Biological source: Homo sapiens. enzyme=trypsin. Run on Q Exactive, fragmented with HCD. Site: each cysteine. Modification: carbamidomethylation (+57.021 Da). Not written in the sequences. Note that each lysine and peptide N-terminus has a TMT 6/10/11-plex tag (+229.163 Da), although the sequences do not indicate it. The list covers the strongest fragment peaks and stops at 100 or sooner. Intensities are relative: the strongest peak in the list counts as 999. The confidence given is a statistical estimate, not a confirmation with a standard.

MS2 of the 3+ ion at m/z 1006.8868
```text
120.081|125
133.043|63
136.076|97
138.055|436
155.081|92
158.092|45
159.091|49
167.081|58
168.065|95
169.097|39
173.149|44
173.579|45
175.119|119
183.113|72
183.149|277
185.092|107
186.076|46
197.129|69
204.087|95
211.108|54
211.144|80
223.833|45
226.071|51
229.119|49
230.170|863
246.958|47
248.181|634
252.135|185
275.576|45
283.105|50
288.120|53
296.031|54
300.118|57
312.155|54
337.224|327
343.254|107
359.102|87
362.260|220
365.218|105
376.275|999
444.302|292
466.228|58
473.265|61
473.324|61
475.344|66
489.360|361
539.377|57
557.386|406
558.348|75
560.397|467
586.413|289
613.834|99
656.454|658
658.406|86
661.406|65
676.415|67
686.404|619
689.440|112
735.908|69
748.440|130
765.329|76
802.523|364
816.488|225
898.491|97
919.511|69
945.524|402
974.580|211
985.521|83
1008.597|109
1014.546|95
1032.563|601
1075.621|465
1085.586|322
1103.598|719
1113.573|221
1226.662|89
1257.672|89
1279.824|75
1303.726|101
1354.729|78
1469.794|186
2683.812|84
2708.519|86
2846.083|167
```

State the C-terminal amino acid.
Lysine, written K.

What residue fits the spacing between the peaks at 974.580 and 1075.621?
The spacing of 101.041 matches threonine (T), whose residue mass is 101.048.

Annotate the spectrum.
y1 = 376.28, y2 = 489.36, y3 = 560.40, y4 = 689.44, y5 = 802.52, y7 = 974.58, y8 = 1075.62, y10 = 1303.73, b1 = 343.25, b2 = 444.30, b3 = 557.39, b4 = 656.45, b5 = 816.49, b6 = 945.52, b7 = 1032.56, b8 = 1103.60, b10 = 1257.67, b11 = 1354.73, y17-17(2+) = 985.52, b3-18 = 539.38, b7-18 = 1014.55, b8-18 = 1085.59, int. PG = 155.08, int. AP = 169.10, int. PI-28 = 183.15, int. PI = 211.14, int. DL = 229.12, int. PGP = 252.14, int. ESA = 288.12, int. PGPI = 365.22, C(cam) immonium = 133.04, tag ion = 230.17

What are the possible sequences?
LTLVCESAPGPITM(ox)DLTGDLEALK (good, 85%) or another sequence or form (speculative, 15%)